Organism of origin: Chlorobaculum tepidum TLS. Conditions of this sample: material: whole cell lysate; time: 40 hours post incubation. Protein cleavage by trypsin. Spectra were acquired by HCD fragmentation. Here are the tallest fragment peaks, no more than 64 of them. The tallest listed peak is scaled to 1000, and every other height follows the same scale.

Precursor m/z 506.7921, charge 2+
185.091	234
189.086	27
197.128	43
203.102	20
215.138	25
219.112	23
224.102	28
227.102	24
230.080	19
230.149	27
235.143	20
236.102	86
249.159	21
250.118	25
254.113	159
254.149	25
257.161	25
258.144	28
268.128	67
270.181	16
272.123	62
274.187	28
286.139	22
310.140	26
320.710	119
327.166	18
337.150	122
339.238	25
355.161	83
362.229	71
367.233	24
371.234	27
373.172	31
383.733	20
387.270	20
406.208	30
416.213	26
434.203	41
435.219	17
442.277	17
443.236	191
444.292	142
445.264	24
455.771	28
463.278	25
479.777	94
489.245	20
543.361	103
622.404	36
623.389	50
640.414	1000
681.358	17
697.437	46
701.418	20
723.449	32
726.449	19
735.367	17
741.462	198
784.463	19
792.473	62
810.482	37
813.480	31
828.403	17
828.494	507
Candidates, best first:
1. SPSTPVGIVR (very high, 99%)
Elemental formula: C44H77N13O14; Precursor mass error: -1.6 ppm; Matched intensity: 70%; Backbone bonds with an ion: 8 of 9; Protein match: Precorrin-3B C17-methyltransferase/precorrin-8X methylmutase (cbiCH, Q8KFE0); Position in protein: 198-207; Protein's organism: Chlorobaculum tepidum; Observed mass: 1011.570 Da; Order not fixed by the main ion series: V9-R10
Ions assigned:
y2: 274.187
y3: 387.270
y4: 444.292
y5: 543.361
y6: 640.414
y6++: 320.710
y7: 741.462
y7++: 371.234
y8: 828.494
y9++: 463.278
b2: 185.091
b3: 272.123
b4: 373.172
y2-NH3: 257.161
y6-NH3: 623.389
y7-H2O: 723.449
y7-H2O++: 362.229
y8-H2O: 810.482
b3-H2O: 254.113
b4-H2O: 355.161
int(ST): 189.086
int(PV): 197.128
int(PVG): 254.149
int(PST-H2O): 268.128
int(VGI): 270.181
int(PST): 286.139
int(PVGI): 367.233